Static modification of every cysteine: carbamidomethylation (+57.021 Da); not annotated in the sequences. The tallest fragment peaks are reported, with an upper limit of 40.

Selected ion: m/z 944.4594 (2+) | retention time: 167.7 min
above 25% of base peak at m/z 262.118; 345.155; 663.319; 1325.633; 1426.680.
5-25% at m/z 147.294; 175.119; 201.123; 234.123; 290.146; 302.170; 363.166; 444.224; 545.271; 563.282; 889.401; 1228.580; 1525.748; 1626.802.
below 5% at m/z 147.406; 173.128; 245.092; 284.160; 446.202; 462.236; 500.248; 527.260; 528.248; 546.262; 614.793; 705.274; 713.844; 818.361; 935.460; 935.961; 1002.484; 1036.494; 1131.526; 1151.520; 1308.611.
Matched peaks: 173.128 TV-28 internal, 175.119 y1, 201.123 TV internal, 234.123 a2, 245.092 b2-17, 262.118 b2, 284.160 TVT-18 internal, 290.146 y2, 302.170 TVT internal, 345.155 b3-18, 363.166 b3, 444.224 b4-18, 462.236 b4, 545.271 b5-18, 563.282 b5, 614.793 y11^2+, 663.319 y12^2+, 705.274 y6, 713.844 y13^2+, 818.361 y7, 889.401 y8, 935.460 parent-18^2+, 935.961 parent-18^2+ 13C, 1002.484 y9, 1131.526 y10, 1228.580 y11, 1308.611 y12-17, 1325.633 y12, 1426.680 y13, 1525.748 y14, 1626.802 y15
Suggested sequence: NFTVTPPEIALNEGDDR (prob. 99%)
Chemical formula: C81H126N22O30
Mass error: +1.7 ppm

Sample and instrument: The sample: organism: Synechococcus; treatment: cyanophage infection. Proteins were cut into peptides with trypsin. Fragmentation by HCD; spectra measured on Q Exactive.